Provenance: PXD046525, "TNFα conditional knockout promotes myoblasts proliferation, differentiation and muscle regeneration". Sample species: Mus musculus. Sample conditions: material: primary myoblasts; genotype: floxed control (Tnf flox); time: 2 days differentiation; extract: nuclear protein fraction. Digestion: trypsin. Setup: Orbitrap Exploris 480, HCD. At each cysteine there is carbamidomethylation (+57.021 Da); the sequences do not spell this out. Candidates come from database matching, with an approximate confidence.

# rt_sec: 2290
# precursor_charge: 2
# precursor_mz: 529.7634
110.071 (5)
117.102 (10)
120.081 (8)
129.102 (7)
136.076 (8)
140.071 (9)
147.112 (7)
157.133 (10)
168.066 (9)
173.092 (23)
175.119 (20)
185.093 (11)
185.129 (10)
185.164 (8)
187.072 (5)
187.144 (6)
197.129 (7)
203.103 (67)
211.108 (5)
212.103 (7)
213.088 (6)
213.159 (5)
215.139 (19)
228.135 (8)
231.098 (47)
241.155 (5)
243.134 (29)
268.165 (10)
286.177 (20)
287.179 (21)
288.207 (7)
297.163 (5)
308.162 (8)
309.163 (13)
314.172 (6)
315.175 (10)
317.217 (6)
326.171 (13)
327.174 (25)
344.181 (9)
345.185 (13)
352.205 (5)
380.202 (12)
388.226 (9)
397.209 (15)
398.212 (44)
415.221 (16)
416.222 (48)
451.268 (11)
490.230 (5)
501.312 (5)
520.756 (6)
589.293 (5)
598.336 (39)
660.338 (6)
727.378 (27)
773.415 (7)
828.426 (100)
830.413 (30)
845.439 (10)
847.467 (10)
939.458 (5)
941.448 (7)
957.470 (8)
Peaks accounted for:
175.119 y1
288.207 y2
451.268 y3
598.336 y4
727.378 y5
828.426 y6
957.470 y7
231.098 b2
939.458 y7-H2O
213.088 b2-H2O
203.103 a2
520.756 precursor-H2O²⁺
120.081 imm. F
136.076 imm. Y
Hits:
1) TETEFYLR: almost certain, 99%
Chemical formula: C48H71N11O16
Calculated mass: 1057.5080 Da
Bond coverage: 7 of 7
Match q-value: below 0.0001
From protein: Beta-mannosidase (Manba, Q8K2I4)
Protein's organism: Mus musculus
Precursor neutral mass: 1057.512 Da
Order not shown by the fragments: none